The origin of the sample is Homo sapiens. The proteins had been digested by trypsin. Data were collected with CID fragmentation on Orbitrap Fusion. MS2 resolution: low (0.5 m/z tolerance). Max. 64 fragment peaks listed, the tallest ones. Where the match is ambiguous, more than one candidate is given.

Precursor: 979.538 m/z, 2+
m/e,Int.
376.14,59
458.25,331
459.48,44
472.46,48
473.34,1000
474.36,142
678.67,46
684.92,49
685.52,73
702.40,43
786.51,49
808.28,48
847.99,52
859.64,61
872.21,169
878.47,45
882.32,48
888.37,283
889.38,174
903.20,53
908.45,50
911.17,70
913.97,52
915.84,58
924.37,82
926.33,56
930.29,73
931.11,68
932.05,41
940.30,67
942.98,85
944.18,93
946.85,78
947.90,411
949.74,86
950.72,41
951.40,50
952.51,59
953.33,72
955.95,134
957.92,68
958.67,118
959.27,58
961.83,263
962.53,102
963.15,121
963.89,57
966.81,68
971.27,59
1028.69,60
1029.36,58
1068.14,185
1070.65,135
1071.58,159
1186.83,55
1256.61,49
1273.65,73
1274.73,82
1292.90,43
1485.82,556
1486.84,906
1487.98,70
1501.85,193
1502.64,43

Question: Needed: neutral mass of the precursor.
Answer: 1957.061 Da, from (m/z − 1.00728) × 2.

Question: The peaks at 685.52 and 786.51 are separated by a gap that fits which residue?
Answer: The observed gap, 100.99, agrees with the residue mass of threonine (T), 101.05.

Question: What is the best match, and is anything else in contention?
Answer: [TMT6plex]-LDPFADGGK[Acetyl]TPDPK[TMT6plex]
Assignment confidence: 99%

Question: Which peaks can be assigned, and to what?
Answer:
376.14  y1
458.25  b2
473.34  y2
474.36  y2+i
685.52  y4
702.40  b4
786.51  y5
888.37  b6
889.38  b6+i
1070.65  y8
1273.65  b10
1485.82  b12

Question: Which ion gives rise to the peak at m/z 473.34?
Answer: At m/z 473.34: y2, corresponding to the last 2 residues (PK), charge 1+.

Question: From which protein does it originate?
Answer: Splicing factor 3B subunit 1 (SF3B1, O75533), residues 133 to 146.